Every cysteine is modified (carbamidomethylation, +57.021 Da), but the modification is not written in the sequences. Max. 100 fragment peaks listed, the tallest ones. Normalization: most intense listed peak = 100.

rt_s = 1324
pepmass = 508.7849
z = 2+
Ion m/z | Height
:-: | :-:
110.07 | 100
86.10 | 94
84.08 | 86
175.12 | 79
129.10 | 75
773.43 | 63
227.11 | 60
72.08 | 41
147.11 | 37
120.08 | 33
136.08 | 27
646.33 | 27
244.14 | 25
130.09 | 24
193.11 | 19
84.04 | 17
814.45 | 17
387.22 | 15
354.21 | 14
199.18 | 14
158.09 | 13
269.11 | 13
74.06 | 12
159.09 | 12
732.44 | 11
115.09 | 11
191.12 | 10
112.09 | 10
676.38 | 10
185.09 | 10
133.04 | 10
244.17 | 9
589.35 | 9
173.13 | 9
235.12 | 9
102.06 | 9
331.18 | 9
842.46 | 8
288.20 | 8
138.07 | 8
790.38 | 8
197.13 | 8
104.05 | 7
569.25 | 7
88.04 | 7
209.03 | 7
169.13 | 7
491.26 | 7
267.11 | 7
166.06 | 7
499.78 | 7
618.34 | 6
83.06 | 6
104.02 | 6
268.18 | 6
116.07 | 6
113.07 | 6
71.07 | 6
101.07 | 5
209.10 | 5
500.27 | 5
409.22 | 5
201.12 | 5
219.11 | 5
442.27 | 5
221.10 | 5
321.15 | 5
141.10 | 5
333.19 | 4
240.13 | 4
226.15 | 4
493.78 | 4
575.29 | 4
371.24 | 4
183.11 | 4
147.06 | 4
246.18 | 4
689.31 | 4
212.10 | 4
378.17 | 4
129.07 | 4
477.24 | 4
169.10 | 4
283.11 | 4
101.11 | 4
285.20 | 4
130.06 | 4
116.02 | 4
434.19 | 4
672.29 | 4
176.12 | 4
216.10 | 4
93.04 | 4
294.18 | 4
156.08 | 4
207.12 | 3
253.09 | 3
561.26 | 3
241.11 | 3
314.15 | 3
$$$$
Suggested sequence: SRPSFAPVR - 99%
Modifications: none
Elemental formula: C45H73N15O12
Theoretical neutral mass: 1015.5563 Da
Intensity explained: 34%
Bonds covered: 6 of 8
Source protein: Chitin-binding type-2 domain-containing protein (M513_07682, A0A085M2M3)
Location: 758-766
Protein's organism: Trichuris suis
Precursor neutral mass: 1015.555 Da
Residues whose order the peaks leave open: S1-R2, P7-V8
Marked peaks: y1+ at 175.12, y3+ at 371.24, y4+ at 442.27, y5+ at 589.35, y6+ at 676.38, y7+ at 773.43, y7++ at 387.22, b2+ at 244.14, b5+ at 575.29, b6+ at 646.33, b8+ at 842.46, y1-NH3+ at 158.09, y3-NH3+ at 354.21, b2-NH3+ at 227.11, a6+ at 618.34, a8+ at 814.45, precursor-H2O++ at 499.78, precursor-NH3++ at 500.27, V immonium at 72.08, R-NH3 immonium at 112.09, F immonium at 120.08, y1+ isotope at 176.12

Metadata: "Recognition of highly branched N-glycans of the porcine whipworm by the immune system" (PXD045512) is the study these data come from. Origin (species): Trichuris suis. Proteins were subjected to digestion with trypsin. MS used: Q Exactive.